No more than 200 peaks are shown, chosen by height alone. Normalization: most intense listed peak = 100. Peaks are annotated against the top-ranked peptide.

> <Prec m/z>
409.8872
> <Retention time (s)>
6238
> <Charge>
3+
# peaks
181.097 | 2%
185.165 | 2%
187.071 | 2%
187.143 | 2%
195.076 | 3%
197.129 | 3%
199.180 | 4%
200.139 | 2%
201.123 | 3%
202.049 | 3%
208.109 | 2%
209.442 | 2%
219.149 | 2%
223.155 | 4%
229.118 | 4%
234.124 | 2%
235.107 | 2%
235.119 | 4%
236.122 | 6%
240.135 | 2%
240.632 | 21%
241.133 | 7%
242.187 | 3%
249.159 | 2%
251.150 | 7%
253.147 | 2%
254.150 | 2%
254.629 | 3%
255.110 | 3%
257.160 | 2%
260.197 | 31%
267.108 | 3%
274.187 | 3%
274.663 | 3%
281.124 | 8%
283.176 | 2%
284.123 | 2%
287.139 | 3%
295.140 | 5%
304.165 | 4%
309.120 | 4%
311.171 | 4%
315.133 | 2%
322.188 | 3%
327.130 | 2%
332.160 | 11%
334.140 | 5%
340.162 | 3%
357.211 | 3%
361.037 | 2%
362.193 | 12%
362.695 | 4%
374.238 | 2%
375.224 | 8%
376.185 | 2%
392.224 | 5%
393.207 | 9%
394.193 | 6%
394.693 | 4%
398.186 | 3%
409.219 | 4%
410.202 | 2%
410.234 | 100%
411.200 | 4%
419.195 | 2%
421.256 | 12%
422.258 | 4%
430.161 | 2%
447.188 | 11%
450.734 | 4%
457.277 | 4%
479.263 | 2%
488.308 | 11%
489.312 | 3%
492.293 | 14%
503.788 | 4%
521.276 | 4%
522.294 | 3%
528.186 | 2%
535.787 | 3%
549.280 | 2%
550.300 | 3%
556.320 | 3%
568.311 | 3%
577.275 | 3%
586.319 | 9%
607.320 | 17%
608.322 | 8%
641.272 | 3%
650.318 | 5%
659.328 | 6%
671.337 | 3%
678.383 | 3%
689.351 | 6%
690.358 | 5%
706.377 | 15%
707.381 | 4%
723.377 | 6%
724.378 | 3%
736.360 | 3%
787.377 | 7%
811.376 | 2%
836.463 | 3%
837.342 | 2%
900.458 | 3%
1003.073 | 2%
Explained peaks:
b2: 200.139
b3-17: 240.135
b6^2: 254.629
b3: 257.160
y2: 274.187
y5^2: 304.165
b7^2: 311.171
y3: 421.256
y3 13C: 422.258
y4: 492.293
y5: 607.320
y5 13C: 608.322
b8: 736.360
First choice: AKGN[-17.0265]GPLDAFVR (confidence 65%)

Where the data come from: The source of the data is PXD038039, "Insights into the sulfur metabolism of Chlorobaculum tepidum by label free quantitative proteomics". Sample from Chlorobaculum tepidum TLS. The sample: material: whole cell lysate; time: 40 hours post incubation. Cleaved with trypsin. Fragmentation = HCD.